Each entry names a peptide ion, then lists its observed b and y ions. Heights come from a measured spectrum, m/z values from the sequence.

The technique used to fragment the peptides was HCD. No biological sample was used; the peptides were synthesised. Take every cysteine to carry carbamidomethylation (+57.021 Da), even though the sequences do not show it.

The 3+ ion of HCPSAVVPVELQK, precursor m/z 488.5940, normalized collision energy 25
713.419, 1.00 (y6)
652.287, 0.82 (b6)
357.213, 0.52 (y6^2)
553.219, 0.31 (b5)
298.097, 0.11 (b2)
751.356, 0.10 (b7)
812.488, 0.07 (y7)
326.647, 0.06 (b6^2)
406.747, 0.06 (y7^2)
517.298, 0.06 (y4)
616.366, 0.06 (y5)
388.255, 0.03 (y3)
147.113, 0.02 (y1)
376.181, 0.02 (b7^2)
275.171, 0.01 (y2)
277.113, 0.01 (b5^2)

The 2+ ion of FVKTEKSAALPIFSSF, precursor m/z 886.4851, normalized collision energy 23
697.356, 1.00 (y6)
1075.615, 0.86 (b10)
716.914, 0.50 (b13^2)
760.430, 0.43 (b14^2)
803.946, 0.29 (b15^2)
487.219, 0.21 (y4)
643.379, 0.21 (b12^2)
763.417, 0.14 (y14^2)
810.440, 0.14 (y7)
962.531, 0.14 (b9)
1285.751, 0.14 (b12)
253.118, 0.07 (y2)
586.837, 0.07 (b11^2)

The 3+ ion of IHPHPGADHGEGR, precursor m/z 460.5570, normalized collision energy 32
895.402, 1.00 (y9)
251.150, 0.52 (b2)
448.204, 0.41 (y9^2)
555.263, 0.30 (y5)
565.260, 0.15 (y11^2)
418.204, 0.10 (y4)
516.734, 0.09 (y10^2)
232.140, 0.07 (y2)
798.349, 0.07 (y8)
278.135, 0.05 (y5^2)
399.678, 0.04 (y8^2)
670.290, 0.03 (y6)
371.167, 0.02 (y7^2)
485.262, 0.02 (b4)
741.327, 0.02 (y7)
175.119, 0.01 (y1)
361.183, 0.01 (y3)

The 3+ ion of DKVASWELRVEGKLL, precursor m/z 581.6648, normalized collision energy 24
750.433, 1.00 (y13^2)
700.898, 0.90 (y12^2)
244.129, 0.33 (b2)
343.198, 0.27 (b3)
665.380, 0.24 (y11^2)
749.904, 0.24 (b13^2)
245.186, 0.18 (y2)
464.303, 0.14 (y8^2)
132.102, 0.10 (y1)
621.864, 0.09 (y10^2)
806.446, 0.07 (b14^2)
414.235, 0.06 (b4)
657.346, 0.05 (b11^2)
816.389, 0.04 (b7)
430.302, 0.03 (y4)
528.824, 0.02 (y9^2)
501.267, 0.01 (b5)
559.345, 0.01 (y5)
687.346, 0.01 (b6)
1085.574, 0.01 (b9)

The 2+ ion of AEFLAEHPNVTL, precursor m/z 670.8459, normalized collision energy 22
233.150, 1.00 (y2)
1108.542, 0.75 (b10)
605.299, 0.71 (b11^2)
880.452, 0.64 (y8)
201.087, 0.59 (b2)
348.155, 0.59 (b3)
570.806, 0.33 (y10^2)
993.536, 0.32 (y9)
1140.605, 0.30 (y10)
554.775, 0.29 (b10^2)
461.239, 0.26 (b4)
809.415, 0.24 (y7)
132.102, 0.17 (y1)
532.277, 0.17 (b5)
1009.474, 0.16 (b9)
543.314, 0.15 (y5)
680.373, 0.13 (y6)
798.378, 0.13 (b7)
1209.590, 0.13 (b11)
661.319, 0.09 (b6)
332.218, 0.03 (y3)
635.327, 0.02 (y11^2)

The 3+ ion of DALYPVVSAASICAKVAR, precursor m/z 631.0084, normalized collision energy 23
714.903, 1.00 (y14^2)
300.155, 0.28 (b3)
796.435, 0.25 (y15^2)
463.219, 0.10 (b4)
187.071, 0.07 (b2)
852.977, 0.07 (y16^2)
616.843, 0.04 (y12^2)
567.308, 0.02 (y11^2)
666.377, 0.02 (y13^2)

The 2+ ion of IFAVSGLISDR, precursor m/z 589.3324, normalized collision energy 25
917.505, 1.00 (y9)
747.400, 0.94 (y7)
261.160, 0.68 (b2)
332.197, 0.64 (b3)
846.468, 0.39 (y8)
660.367, 0.35 (y6)
431.265, 0.15 (b4)
490.262, 0.14 (y4)
377.178, 0.13 (y3)
1064.573, 0.11 (y10)
532.790, 0.08 (y10^2)
603.346, 0.06 (y5)
175.119, 0.04 (y1)
518.297, 0.04 (b5)
688.403, 0.04 (b7)
459.256, 0.03 (y9^2)
575.319, 0.03 (b6)
290.146, 0.02 (y2)
423.738, 0.02 (y8^2)
801.487, 0.02 (b8)
374.203, 0.01 (y7^2)

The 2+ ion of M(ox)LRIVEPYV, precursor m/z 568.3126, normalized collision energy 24
758.423, 1.00 (b6)
428.241, 0.64 (b7^2)
378.202, 0.44 (y3)
1018.539, 0.23 (b8)
629.380, 0.14 (b5)
379.715, 0.12 (b6^2)
261.127, 0.11 (b2)
118.086, 0.08 (y1)
281.150, 0.07 (y2)
509.773, 0.07 (b8^2)
855.476, 0.07 (b7)
507.245, 0.04 (y4)
530.312, 0.02 (b4)

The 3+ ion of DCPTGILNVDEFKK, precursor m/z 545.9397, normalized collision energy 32
680.877, 1.00 (y12^2)
276.065, 0.52 (b2)
992.541, 0.37 (y8)
879.457, 0.34 (y7)
666.346, 0.29 (y5)
147.113, 0.27 (y1)
1162.647, 0.23 (y10)
632.351, 0.18 (y11^2)
275.208, 0.15 (y2)
422.276, 0.15 (y3)
551.319, 0.15 (y4)
765.414, 0.15 (y6)
1263.694, 0.15 (y11)
581.827, 0.10 (y10^2)
644.271, 0.06 (b6)
383.211, 0.05 (y6^2)
496.774, 0.05 (y8^2)
531.187, 0.05 (b5)
757.355, 0.03 (b7)
333.676, 0.02 (y5^2)
1105.625, 0.02 (y9)